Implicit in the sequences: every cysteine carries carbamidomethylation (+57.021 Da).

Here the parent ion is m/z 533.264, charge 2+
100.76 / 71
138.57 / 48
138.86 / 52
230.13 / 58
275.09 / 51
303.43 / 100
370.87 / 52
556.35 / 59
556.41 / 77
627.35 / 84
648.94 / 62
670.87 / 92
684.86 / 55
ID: YSSTHTIEK, 60%
Observed mass: 1064.513 Da
Assignments:
100.76 / 71 [none]
138.57 / 48 [none]
138.86 / 52 [none]
230.13 / 58 [none]
275.09 / 51 [none]
303.43 / 100 [none]
370.87 / 52 [none]
556.35 / 59 [none]
556.41 / 77 [none]
627.35 / 84 [y5]
648.94 / 62 [none]
670.87 / 92 [none]
684.86 / 55 [none]

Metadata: Cleaved with trypsin. The experiment used Q Exactive HF-X as its mass spectrometer.